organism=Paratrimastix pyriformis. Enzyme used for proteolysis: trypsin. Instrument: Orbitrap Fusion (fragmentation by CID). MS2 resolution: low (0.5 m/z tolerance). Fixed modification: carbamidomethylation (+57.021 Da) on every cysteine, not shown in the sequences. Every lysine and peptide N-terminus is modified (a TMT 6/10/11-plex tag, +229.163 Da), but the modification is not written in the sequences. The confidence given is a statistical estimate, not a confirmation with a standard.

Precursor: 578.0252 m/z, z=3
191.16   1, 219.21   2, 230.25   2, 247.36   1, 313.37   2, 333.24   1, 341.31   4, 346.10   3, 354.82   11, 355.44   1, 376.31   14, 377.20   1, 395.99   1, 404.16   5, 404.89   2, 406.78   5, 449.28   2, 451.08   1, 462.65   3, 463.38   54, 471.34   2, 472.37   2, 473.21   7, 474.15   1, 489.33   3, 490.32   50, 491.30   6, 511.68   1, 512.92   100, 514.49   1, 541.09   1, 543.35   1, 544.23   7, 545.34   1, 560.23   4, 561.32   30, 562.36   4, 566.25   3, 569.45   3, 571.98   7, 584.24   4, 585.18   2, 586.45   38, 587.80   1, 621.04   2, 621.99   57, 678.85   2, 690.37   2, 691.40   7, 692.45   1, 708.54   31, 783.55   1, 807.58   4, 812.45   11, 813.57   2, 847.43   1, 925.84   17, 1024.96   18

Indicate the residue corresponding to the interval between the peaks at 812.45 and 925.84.
Delta = 113.39; match: leucine or isoleucine (L/I) (residue mass 113.08).

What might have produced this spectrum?
#1 LAGLPMLVFANK 0.99

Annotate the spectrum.
y_4++ 354.82
y_1 376.31
y_1 M+1 377.20
b_6++ 406.78
b_7++ 463.38
y_2 490.32
y_2 M+1 491.30
b_8++ 512.92
y_3 561.32
y_3 M+1 562.36
b_4 584.24
b_4 M+1 585.18
b_9++ 586.45
b_10++ 621.99
y_4-H2O 690.37
y_4-NH3 691.40
y_4-NH3 M+1 692.45
y_4 708.54
y_5 807.58
b_6 812.45
b_6 M+1 813.57
b_7 925.84
b_8 1024.96

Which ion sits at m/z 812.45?
At m/z 812.45: b_6, corresponding to the first 6 residues (LAGLPM), charge 1+.

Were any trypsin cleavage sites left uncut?
Zero missed sites.

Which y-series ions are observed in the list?
y1, y2, y3, y4 and y5.